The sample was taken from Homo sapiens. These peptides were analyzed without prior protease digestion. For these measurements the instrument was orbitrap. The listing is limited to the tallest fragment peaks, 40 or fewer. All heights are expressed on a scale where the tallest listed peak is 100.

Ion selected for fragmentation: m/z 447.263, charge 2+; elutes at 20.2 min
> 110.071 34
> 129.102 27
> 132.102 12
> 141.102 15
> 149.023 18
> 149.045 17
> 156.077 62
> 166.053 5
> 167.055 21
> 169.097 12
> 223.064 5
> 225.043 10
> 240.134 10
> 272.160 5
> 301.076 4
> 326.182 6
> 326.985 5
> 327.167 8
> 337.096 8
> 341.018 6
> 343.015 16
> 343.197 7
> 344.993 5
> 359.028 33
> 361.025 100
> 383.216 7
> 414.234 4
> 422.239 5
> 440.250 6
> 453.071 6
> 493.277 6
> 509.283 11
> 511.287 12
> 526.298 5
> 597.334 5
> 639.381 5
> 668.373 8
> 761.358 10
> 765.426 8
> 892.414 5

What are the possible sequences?
KPAASLAVH
Conf.: 99%
Not ruled out: none

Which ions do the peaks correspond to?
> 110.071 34 [imm(H)]
> 129.102 27 [?]
> 132.102 12 [?]
> 141.102 15 [?]
> 149.023 18 [?]
> 149.045 17 [?]
> 156.077 62 [y1]
> 166.053 5 [?]
> 167.055 21 [?]
> 169.097 12 [?]
> 223.064 5 [?]
> 225.043 10 [?]
> 240.134 10 [int PAA]
> 272.160 5 [int ASL]
> 301.076 4 [?]
> 326.182 6 [y3]
> 326.985 5 [?]
> 327.167 8 [int PAAS]
> 337.096 8 [?]
> 341.018 6 [?]
> 343.015 16 [?]
> 343.197 7 [int AASL]
> 344.993 5 [?]
> 359.028 33 [?]
> 361.025 100 [?]
> 383.216 7 [y8++]
> 414.234 4 [?]
> 422.239 5 [?]
> 440.250 6 [int PAASL]
> 453.071 6 [?]
> 493.277 6 [?]
> 509.283 11 [?]
> 511.287 12 [int PAASLA]
> 526.298 5 [y5]
> 597.334 5 [y6]
> 639.381 5 [b7]
> 668.373 8 [y7]
> 761.358 10 [?]
> 765.426 8 [y8]
> 892.414 5 [?]

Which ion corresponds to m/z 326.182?
Ion: y3. m/z: 326.182. Corresponds to the last 3 residues (AVH), charge 1+.